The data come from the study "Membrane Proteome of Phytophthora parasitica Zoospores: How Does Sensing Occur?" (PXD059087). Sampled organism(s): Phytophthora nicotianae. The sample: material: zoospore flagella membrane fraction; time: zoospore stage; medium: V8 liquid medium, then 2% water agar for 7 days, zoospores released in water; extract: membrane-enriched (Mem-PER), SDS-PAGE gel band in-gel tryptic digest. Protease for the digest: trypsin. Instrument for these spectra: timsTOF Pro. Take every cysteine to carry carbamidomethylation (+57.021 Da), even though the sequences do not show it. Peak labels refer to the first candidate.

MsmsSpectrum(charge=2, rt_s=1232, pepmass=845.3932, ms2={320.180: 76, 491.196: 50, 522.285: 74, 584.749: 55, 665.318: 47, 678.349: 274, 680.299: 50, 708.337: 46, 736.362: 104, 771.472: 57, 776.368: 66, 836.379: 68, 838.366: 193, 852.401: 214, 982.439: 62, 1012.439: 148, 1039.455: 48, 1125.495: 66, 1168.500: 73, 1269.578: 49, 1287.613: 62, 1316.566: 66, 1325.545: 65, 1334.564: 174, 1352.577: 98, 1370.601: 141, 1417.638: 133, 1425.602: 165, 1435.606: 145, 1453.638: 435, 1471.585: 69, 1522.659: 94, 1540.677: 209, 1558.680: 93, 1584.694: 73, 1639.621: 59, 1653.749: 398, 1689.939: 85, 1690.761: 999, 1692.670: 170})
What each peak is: y3 320.18, y5 522.29, y7 708.34, y9 852.40, y10 1012.44, y11 1125.50, b6 678.35, b7 838.37, b9 982.44, b10 1039.46, b11 1168.50, b11 2+ 584.75, b13 1370.60, b15 1558.68, b13-H2O 1352.58, b14-H2O 1453.64, b15-H2O 1540.68, p-H2O 2+ 836.38
Proposed sequence: KYTDGICGSGETTTSL
Probability correct: 99%
PTMs: only the fixed ones
Chemical formula: C69H112N18O29S
Calculated mass: 1688.7563 Da
Error: +9.2 ppm
Matched intensity: 43%
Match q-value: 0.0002
Observed mass: 1688.772 Da
Residues whose order the peaks leave open: K1-G5, G8-S9, T14-S15